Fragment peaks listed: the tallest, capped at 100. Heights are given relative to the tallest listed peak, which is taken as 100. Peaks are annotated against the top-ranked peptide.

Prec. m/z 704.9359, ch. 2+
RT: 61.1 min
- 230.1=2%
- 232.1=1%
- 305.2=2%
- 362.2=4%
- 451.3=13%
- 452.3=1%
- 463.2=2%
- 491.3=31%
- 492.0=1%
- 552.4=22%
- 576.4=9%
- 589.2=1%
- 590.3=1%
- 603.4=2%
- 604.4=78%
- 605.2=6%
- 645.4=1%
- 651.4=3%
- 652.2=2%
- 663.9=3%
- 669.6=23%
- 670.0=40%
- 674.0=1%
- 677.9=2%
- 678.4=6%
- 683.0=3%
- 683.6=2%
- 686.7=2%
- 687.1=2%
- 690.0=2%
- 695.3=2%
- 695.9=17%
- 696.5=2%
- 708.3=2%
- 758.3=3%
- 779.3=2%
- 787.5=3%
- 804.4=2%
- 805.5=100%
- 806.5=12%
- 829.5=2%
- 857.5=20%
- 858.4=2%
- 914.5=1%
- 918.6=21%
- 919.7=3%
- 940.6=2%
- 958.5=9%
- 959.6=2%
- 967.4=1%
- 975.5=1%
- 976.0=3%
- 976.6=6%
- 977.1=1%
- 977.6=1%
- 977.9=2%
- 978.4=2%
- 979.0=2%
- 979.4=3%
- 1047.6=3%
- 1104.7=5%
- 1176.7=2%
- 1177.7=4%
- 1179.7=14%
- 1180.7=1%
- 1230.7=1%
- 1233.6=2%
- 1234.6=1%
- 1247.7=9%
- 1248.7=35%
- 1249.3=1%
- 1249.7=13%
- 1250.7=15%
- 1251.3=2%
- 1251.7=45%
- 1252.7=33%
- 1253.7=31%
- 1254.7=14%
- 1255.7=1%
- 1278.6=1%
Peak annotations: 451.3 y(1), 552.4 y(2), 651.4 y(3), 805.5 y(5), 918.6 y(6), 1047.6 y(7), 362.2 b(1), 491.3 b(2), 604.4 b(3), 758.3 b(5), 857.5 b(6), 958.5 b(7), 787.5 y(5)-H2O, 463.2 a(2), 576.4 a(3), 829.5 a(6), 695.9 precursor-H2O²⁺, 452.3 y(1) M+1, 605.2 b(3) M+1, 806.5 y(5) M+1, 858.4 b(6) M+1, 919.7 y(6) M+1, 959.6 b(7) M+1
First choice: (+304.21)-GELPGVTK(+304.21) (prob. 0.99)
Modified residues: a TMTpro tag on the N-terminus and a TMTpro tag on K8; Monoisotopic mass: 1407.8583 Da; Precursor error: -0.7 ppm; Share of listed intensity explained: 50%; Bonds covered: 6 of 7; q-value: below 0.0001; Protein match: Type Z 30S ribosomal protein S14 (J4032_03860, A0ABY3WDX0); Location: 51-58; Neutral mass: 1407.857 Da; Residues the ladder does not order: P4-G5

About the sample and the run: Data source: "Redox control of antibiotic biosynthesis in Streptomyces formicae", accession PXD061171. Source species: Streptomyces formicae. Conditions of this sample: material: whole-cell biomass; medium: SFM agar; time: 5 days growth. Protein cleavage by trypsin. The instrument was Orbitrap Eclipse, and the fragmentation method was CID. The fragment scans are low resolution (about ±0.5 m/z).